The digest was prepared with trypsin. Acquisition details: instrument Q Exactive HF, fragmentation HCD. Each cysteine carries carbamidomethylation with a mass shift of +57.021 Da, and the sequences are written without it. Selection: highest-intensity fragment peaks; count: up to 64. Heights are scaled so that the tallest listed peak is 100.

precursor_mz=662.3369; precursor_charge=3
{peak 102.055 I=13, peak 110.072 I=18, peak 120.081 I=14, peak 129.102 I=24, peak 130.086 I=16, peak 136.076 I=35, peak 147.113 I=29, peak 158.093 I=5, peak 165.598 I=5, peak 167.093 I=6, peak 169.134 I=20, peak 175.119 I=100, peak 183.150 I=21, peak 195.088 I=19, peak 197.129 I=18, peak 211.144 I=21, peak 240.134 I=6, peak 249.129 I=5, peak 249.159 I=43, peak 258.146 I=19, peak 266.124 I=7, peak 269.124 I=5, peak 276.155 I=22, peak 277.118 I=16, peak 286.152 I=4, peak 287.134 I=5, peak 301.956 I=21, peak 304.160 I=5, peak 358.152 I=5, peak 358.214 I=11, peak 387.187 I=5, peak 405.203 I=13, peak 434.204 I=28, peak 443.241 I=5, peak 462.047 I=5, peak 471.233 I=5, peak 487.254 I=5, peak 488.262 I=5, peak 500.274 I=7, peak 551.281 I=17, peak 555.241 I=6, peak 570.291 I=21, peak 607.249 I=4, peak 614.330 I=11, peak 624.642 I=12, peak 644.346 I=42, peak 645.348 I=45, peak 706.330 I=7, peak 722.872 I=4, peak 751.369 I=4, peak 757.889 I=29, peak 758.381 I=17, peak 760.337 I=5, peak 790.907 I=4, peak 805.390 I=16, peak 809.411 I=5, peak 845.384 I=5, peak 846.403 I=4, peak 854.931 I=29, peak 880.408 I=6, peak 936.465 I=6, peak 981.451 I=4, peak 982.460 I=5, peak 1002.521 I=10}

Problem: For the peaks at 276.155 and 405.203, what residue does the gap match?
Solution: The difference is 129.048, which corresponds to glutamate (E), residue mass 129.043.

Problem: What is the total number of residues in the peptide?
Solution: It has 17 residues.

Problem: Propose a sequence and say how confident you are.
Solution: {"IYGHATDVEIRPLDEEK": "99%"}

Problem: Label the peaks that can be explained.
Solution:
249.159 a2
136.076 imm(Y)
757.889 y13^2+
147.113 y1
854.931 y15^2+
129.102 y1-18
276.155 y2
570.291 y15^3+
258.146 y2-18
110.072 imm(H)
551.281 y14^3+
130.086 y1-17
102.055 imm(E)
405.203 y3
624.642 y16^3+
614.330 y10^2+
266.124 internal GHA
500.274 y8^2+
936.465 y16^2+
387.187 y3-18
443.241 a4
358.152 internal YGH
471.233 b4
846.403 y15-17^2+
790.907 b14^2+